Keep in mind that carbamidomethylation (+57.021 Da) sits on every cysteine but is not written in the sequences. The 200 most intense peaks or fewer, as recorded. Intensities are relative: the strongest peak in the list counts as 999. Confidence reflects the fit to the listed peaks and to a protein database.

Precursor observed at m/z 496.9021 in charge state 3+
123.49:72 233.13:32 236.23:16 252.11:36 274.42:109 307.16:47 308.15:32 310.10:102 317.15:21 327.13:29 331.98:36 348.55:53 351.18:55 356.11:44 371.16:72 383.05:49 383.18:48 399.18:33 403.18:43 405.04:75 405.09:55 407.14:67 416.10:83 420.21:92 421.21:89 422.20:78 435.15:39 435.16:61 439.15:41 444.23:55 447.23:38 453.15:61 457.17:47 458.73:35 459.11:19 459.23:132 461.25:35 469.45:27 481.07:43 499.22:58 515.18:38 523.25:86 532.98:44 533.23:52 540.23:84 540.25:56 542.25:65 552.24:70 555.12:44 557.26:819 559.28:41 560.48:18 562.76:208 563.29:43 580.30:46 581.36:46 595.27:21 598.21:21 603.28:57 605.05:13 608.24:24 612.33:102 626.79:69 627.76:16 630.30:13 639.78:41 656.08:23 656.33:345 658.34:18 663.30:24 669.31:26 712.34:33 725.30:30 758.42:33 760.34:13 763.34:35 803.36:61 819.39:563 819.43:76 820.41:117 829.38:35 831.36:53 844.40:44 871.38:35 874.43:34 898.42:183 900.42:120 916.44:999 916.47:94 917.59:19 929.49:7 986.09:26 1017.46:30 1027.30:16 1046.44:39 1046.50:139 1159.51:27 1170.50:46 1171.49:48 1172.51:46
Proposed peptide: TVENEPYVHNMR (confidence 0.99)
Modified residues: none
Formula: C63H97N19O21S
Bond coverage: 7 of 11
Protein match: Alpha-2-macroglobulin-like (LOC116038854, A0A8C9Y2E2)
Location: 423-434
Neutral mass: 1487.684 Da
Stretches of unproven order: T1-E3, N10-R12
Labelled peaks: 252.11 (internal-HN); 351.18 (internal-VHN); 403.18 (y3-NH3); 420.21 (y3); 458.73 (y7^2+); 523.25 (y8^2+); 540.23 (y4-NH3); 557.26 (y4); 656.33 (y5); 819.39 (y6); 916.44 (y7); 1159.51 (y9)

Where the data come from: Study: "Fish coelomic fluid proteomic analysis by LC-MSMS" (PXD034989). Digest: trypsin. What were the spectra measured on? timsTOF Pro.